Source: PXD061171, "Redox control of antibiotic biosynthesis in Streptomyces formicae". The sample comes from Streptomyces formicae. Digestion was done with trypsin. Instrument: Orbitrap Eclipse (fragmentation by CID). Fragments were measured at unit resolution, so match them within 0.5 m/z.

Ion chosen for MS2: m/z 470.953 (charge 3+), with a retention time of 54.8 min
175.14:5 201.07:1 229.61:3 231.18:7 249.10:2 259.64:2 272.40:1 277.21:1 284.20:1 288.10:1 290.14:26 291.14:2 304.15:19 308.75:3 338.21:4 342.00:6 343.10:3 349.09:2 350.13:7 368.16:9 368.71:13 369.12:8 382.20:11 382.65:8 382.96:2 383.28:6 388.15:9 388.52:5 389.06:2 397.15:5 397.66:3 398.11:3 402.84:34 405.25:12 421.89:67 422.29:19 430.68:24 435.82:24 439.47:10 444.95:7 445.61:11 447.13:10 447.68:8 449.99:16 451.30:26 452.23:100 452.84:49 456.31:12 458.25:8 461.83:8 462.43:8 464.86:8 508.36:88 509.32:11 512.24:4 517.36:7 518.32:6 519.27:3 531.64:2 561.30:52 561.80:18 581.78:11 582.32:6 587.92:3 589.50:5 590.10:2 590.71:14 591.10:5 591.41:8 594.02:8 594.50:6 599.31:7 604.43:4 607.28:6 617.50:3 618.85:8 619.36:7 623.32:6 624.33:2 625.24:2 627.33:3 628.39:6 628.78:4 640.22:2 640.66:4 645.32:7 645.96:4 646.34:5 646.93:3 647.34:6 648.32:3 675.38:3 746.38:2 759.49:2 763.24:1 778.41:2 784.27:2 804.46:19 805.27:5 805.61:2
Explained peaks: 451.30 [y1] | 508.36 [y2] | 368.71 [y4^2] | 604.43 [b3] | 675.38 [b4] | 804.46 [b5] | 402.84 [b5^2] | 452.23 [b6^2] | 509.32 [y2 13C] | 805.27 [b5 13C]
Peptide call: (tmtpro)-EVAAEVGK(tmtpro), probability 98%
Theoretical neutral mass: 1409.8375 Da | Source protein: Low molecular weight antigen MTB12-like C-terminal domain-containing protein (KY5_1647c, A0A291Q5A2) | Protein positions: 152-159 | Species: Streptomyces formicae | Residues the ladder does not order: E1-A3